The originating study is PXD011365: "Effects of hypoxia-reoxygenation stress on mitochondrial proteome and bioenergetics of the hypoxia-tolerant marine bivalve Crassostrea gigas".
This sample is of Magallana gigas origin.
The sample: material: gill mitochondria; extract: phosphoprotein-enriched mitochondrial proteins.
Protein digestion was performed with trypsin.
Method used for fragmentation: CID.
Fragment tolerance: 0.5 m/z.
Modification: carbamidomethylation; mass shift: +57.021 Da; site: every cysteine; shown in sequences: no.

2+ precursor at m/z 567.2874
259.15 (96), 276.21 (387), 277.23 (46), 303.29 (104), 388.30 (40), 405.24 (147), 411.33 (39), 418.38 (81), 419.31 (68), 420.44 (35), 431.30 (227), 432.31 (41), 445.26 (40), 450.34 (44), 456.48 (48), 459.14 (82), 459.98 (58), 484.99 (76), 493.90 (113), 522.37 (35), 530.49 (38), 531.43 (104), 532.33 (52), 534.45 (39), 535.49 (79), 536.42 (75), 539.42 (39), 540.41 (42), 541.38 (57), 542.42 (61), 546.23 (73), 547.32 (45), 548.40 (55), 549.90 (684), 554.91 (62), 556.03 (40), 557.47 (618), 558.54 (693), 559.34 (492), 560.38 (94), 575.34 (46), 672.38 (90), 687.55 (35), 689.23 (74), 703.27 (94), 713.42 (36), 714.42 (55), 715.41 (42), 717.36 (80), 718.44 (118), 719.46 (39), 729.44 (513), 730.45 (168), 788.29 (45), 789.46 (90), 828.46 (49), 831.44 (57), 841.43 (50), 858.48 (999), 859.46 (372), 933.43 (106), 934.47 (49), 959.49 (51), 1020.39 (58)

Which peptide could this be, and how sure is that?
1. FQEGLQQQR 99%

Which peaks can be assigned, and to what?
y7 858.48
precursor-H2O 2+ 558.54
y6 729.44
y4 559.34
b2 276.21
y7 iso1 859.46
y3 431.30
y6 iso1 730.45
b3 405.24
y8 2+ 493.90
y2 303.29
b2-NH3 259.15
y4 iso1 560.38
b6 703.27
y5 672.38
b7 831.44
b8 959.49
y7-NH3 841.43
b5 575.34
y3 iso1 432.31
b4-NH3 445.26
b3-NH3 388.30